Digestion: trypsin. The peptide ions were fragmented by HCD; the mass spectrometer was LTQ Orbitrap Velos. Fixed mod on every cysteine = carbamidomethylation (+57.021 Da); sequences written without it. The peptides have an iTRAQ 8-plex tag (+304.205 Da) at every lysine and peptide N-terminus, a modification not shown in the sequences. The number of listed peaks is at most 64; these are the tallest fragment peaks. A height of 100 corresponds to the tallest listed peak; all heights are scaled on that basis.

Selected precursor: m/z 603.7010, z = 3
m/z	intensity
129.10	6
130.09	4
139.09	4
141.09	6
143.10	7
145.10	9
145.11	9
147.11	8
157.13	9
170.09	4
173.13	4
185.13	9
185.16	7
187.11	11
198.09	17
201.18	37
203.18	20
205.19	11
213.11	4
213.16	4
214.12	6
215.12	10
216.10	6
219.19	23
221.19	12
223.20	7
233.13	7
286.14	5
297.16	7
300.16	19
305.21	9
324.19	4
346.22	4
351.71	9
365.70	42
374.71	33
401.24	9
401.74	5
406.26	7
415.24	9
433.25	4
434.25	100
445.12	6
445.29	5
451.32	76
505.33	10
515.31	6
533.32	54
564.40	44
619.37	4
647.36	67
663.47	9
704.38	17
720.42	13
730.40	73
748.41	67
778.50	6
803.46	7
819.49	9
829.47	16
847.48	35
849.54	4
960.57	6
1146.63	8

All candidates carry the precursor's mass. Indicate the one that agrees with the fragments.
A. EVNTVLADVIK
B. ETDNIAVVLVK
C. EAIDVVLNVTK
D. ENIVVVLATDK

EVNTVLADVIK, labeled A.

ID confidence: almost certain, 99%
Ions assigned: 157.13 internal LA-CO; 185.13 internal LA; 185.16 internal VL-CO; 198.09 internal NT-H2O; 213.16 internal VL; 214.12 internal VN; 216.10 internal NT; 286.14 internal ADV; 300.16 internal LAD; 305.21 tag ion; 406.26 a1+; 434.25 b1+; 451.32 y1+; 505.33 a2+; 515.31 b2-H2O+; 533.32 b2+; 564.40 y2+; 619.37 a3+; 647.36 b3+; 663.47 y3+; 720.42 a4+; 730.40 b4-H2O+; 748.41 b4+; 778.50 y4+; 819.49 a5+; 829.47 b5-H2O+; 847.48 b5+; 849.54 y5+; 960.57 b6+; 1146.63 b8+